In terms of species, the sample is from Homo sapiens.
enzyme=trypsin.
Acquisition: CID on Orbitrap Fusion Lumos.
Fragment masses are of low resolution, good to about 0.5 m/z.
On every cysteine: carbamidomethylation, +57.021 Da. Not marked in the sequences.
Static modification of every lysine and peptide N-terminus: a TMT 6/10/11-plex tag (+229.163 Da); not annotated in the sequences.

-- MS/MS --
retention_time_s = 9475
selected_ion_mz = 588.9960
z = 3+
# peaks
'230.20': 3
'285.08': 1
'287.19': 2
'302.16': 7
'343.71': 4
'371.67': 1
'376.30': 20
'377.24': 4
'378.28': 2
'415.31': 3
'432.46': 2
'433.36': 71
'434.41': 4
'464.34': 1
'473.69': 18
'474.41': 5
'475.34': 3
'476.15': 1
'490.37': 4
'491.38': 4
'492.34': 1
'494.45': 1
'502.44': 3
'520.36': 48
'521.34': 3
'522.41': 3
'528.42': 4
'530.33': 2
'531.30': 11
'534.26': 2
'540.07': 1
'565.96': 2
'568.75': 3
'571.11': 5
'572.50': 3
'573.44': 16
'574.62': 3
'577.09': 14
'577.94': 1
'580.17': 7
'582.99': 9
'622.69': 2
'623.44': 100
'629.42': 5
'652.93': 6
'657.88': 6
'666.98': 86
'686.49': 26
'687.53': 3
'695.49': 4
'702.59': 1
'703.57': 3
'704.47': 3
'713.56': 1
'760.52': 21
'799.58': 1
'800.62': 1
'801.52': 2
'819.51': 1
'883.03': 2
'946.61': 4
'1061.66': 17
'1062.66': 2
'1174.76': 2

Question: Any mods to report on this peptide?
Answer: No, none.

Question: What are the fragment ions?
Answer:
287.19	b1
376.30	y1
377.24	y1+i
433.36	y2
434.41	y2+i
473.69	b6^2
502.44	y3-H2O
520.36	y3
521.34	y3+i
522.41	b7-H2O^2
528.42	b3
531.30	b7^2
573.44	y4-H2O
574.62	y4-H2O+i
582.99	p-H2O^3
623.44	b9^2
629.42	b4
657.88	b10-H2O^2
666.98	b10^2
686.49	y5-H2O or b11-H2O^2
695.49	b11^2
704.47	y5
760.52	b5
801.52	y6-H2O
819.51	y6
946.61	b6
1061.66	b7
1062.66	b7+i
1174.76	b8

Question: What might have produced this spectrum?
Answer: GQITMWDLASGK 0.99

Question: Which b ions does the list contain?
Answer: b1, b3, b4, b5, b6, b7, b8, b9, b10 and b11.

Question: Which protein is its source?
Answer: Vacuolar protein sorting-associated protein 8 homolog (VPS8, Q8N3P4), residues 221 to 232.

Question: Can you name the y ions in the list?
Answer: y1, y2, y3, y5 and y6.